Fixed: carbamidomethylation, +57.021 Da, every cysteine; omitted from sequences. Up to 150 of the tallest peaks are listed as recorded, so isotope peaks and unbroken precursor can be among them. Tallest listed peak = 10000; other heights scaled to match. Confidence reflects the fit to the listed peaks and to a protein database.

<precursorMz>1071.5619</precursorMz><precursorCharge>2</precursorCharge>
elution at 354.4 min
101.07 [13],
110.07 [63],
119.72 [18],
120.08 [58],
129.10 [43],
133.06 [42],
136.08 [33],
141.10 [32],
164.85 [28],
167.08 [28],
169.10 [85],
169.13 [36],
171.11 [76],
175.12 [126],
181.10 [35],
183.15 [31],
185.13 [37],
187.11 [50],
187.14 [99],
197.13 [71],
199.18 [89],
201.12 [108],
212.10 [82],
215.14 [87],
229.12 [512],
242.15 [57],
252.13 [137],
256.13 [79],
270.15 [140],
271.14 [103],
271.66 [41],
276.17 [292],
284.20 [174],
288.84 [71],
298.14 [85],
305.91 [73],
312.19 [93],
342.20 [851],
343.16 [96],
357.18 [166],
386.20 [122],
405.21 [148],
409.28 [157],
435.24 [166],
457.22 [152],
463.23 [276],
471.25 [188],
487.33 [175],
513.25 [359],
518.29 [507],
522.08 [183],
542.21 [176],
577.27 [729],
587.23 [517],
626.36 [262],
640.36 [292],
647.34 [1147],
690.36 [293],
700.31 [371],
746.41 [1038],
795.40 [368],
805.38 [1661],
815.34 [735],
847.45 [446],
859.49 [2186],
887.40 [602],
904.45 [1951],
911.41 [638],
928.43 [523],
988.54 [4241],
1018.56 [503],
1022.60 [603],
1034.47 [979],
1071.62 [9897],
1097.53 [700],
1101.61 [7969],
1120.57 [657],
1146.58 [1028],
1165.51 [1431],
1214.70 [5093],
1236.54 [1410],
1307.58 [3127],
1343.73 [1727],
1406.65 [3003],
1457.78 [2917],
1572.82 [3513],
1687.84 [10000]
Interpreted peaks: 175.12 (y1), 201.12 (a2), 229.12 (b2), 276.17 (y2), 342.20 (b3), 357.18 (NEI internal), 405.21 (y3), 471.25 (ELVE internal), 518.29 (y4), 647.34 (y5), 746.41 (y6), 859.49 (y7), 928.43 (b8), 988.54 (y8), 1101.61 (y9), 1214.70 (y10), 1343.73 (y11), 1457.78 (y12), 1572.82 (y13), 1687.84 (y14)
Shortlist: {"IDLIDDNEILELVELETR": 0.99}
Calculated mass: 2141.1103 Da; Error: -0.5 ppm; Intensity explained: 54%; Backbone bonds with an ion: 16 of 17; Observed mass: 2141.109 Da; Residues the ladder does not order: I1-D2

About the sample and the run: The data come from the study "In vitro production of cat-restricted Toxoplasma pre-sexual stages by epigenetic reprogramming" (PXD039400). The study's record names Homo sapiens and Toxoplasma gondii RH. Recorded for this sample: strain: RH AP2XII-1 mAID / AP2XI-2 mAID; material: infected human foreskin fibroblast cells; genotype: AP2XII-1 and AP2XI-2 conditional double knockdown (auxin-inducible degron); treatment: indole-3-acetic acid (AP2 depletion); time: 48 h; medium: DMEM with 10% fetal bovine serum. Peptides were generated by digestion with trypsin. Which instrument? Q Exactive HF.